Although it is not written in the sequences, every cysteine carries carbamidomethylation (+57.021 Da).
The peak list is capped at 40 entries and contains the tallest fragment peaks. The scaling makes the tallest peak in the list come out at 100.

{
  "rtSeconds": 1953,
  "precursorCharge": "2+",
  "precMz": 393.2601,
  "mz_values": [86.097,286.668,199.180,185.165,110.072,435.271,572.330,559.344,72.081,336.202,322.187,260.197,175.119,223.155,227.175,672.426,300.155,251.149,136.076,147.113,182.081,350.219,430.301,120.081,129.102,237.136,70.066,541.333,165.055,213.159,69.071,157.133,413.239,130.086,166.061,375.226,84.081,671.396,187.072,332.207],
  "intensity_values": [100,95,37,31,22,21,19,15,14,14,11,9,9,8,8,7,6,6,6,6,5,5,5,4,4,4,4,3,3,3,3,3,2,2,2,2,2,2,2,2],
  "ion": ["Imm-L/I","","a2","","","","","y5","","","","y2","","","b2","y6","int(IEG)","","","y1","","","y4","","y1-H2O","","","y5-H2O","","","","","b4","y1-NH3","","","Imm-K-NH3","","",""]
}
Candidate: IIEGILK - 0.45; alternatively LIEGILK - 0.45; alternatively LIEGLIK - 0.05
The sequence fits with Ile and with Leu.

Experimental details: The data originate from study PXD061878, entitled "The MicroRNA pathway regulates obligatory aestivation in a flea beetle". Sample organism: Psylliodes chrysocephalus. Sample details: material: whole body, adult females (pool of 4). Digestion of the proteins employed trypsin. Precursors were fragmented using HCD; instrument: Q Exactive.